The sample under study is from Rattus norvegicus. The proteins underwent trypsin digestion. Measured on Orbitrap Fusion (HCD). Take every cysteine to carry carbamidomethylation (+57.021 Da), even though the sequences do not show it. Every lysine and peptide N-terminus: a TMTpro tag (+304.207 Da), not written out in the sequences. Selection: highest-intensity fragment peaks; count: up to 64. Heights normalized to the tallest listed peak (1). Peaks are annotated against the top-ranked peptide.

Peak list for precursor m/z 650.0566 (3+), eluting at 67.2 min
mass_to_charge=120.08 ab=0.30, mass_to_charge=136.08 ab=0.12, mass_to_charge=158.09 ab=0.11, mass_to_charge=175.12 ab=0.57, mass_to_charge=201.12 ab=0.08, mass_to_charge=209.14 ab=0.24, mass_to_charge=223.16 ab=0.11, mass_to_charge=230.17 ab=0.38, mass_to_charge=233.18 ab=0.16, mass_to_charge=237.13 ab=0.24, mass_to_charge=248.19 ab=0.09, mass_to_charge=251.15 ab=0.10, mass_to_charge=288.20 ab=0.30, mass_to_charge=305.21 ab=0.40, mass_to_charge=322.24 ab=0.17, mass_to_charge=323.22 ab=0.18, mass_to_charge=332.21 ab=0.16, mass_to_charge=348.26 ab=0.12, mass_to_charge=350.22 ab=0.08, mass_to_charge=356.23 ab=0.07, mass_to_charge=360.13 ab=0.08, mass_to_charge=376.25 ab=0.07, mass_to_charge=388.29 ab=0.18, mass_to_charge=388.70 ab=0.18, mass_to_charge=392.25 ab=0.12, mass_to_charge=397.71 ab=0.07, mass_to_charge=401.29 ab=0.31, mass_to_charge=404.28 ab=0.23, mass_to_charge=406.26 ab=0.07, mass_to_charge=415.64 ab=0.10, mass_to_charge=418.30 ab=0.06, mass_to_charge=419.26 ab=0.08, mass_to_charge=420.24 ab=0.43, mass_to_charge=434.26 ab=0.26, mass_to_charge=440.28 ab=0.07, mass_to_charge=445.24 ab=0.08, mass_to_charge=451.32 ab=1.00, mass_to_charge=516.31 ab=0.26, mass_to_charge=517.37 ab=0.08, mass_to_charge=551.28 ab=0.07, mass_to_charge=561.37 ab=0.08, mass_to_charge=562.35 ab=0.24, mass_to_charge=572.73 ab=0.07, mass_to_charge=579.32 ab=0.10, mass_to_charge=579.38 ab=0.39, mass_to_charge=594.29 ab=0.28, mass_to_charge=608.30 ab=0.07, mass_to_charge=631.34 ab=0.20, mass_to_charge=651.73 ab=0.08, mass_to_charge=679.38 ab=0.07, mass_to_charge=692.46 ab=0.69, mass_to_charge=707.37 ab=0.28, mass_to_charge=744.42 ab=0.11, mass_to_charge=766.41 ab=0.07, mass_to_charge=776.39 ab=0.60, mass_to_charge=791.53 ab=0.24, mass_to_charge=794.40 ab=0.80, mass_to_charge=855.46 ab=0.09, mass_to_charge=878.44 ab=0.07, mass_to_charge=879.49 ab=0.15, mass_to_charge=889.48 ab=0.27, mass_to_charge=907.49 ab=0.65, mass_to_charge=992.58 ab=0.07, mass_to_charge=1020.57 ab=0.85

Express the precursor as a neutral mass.
The expression (m/z − 1.00728) × 3 evaluates to 1947.148 Da.

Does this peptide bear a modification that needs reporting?
No modification to report.

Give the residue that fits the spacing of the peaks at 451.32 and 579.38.
Delta = 128.06; match: glutamine (Q) (residue mass 128.06).

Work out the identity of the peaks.
* 451.32 = y1
* 1020.57 = b6
* 794.40 = b4
* 692.46 = y3
* 907.49 = b5
* 776.39 = b4-H2O
* 305.21 = intact tag
* 579.38 = y2
* 594.29 = b2
* 707.37 = b3
* 889.48 = b5-H2O
* 434.26 = b1
* 209.14 = HV-CO internal
* 237.13 = HV internal
* 791.53 = y4
* 562.35 = y2-NH3
* 879.49 = a5
* 223.16 = LH-CO internal
* 579.32 = b7(2+)
* 251.15 = LH internal
* 561.37 = y2-H2O
* 201.12 = LS internal
* 350.22 = LHV internal
* 766.41 = a4
* 406.26 = a1
* 992.58 = a6
* 679.38 = a3

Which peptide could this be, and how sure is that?
1. ECLSILHVIQK, probability 99%

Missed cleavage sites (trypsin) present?
No, none.

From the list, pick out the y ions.
y1, y2, y3 and y4.